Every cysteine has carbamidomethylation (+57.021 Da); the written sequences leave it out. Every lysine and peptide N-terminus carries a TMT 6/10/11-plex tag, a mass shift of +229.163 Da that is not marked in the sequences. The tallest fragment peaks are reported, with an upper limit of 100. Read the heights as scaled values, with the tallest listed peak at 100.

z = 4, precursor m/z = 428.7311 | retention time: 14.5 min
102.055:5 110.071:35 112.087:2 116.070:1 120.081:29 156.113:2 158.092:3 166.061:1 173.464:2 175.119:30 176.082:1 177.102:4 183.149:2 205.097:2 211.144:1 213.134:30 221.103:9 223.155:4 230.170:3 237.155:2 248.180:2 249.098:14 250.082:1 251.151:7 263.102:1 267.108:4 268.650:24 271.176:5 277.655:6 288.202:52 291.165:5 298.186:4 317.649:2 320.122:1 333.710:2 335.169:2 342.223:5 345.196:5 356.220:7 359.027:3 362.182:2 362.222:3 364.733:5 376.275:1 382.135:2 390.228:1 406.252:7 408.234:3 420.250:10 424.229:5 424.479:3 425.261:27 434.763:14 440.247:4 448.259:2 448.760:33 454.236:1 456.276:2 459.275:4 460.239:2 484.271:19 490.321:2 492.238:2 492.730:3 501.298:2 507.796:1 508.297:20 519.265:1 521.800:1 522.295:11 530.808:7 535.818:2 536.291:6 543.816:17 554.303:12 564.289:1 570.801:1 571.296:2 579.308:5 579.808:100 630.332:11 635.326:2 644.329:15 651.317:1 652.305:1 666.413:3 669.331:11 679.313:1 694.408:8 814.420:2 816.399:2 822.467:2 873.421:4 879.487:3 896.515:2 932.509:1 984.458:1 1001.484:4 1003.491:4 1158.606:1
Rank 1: DRPLQGFDEHIR
Match probability: 0.99
Modifications: only the fixed ones
Elemental formula: C72[13C]4H119N22[15N]O22
Calculated mass: 1710.9005 Da
Precursor mass error: -3.0 ppm
Bond coverage: 10 of 11
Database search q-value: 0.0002
Protein match: Putative 40S ribosomal protein (CTHT_0018890, G0S2Y0)
Protein's organism: Chaetomium thermophilum
Neutral mass: 1710.895 Da
Order not fixed by the main ion series: P3-L4
Ions assigned: 102.055 = Imm-E | 110.071 = Imm-H | 112.087 = Imm-R-NH3 | 120.081 = Imm-F | 158.092 = y1-NH3+ | 175.119 = y1+ | 177.102 = int GF-CO | 183.149 = int PL-CO | 205.097 = int GF | 211.144 = int PL | 213.134 = y3++ | 230.170 = cleaved tag | 249.098 = int EH-H2O | 251.151 = b2++ | 263.102 = int FD | 267.108 = int EH | 268.650 = y4-H2O++ | 271.176 = y2-NH3+ | 277.655 = y4++ | 288.202 = y2+ | 291.165 = b3-NH3++ | 320.122 = int GFD | 335.169 = y5++ | 345.196 = b1+ | 356.220 = b4++ | 382.135 = int DEH | 408.234 = y3-NH3+ | 420.250 = b5++ | 424.229 = p-H2O++++ | 424.479 = p-NH3++++ | 425.261 = y3+ | 440.247 = b6-NH3++ | 448.760 = b6++ | 484.271 = b2-NH3+ | 492.238 = y8-H2O++ | 492.730 = y8-NH3++ | 501.298 = b2+ | 522.295 = b7++ | 536.291 = y4-H2O+ | 554.303 = y4+ | 570.801 = b8-H2O++ | 571.296 = b8-NH3++ | 579.808 = b8++ | 635.326 = b9-H2O++ | 644.329 = b9++ | 651.317 = y5-H2O+ | 652.305 = y5-NH3+ | 669.331 = y5+ | 694.408 = b4-NH3+ | 816.399 = y6+ | 822.467 = b5-NH3+ | 873.421 = y7+ | 879.487 = b6-NH3+ | 896.515 = b6+ | 984.458 = y8-NH3+ | 1001.484 = y8+ | 1158.606 = b8+

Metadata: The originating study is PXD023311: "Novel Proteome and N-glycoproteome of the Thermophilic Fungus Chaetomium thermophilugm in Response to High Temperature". Species of origin: Thermochaetoides thermophila. Sample details: strain: CGMCC 3.17990; material: mycelium; medium: CCM medium; time: 3 days growth; temperature: 30, 50 and 55 °C mixed in one TMT set; fraction: 14. Proteins were subjected to digestion with trypsin. Instrument: Q Exactive Plus; fragmentation: HCD.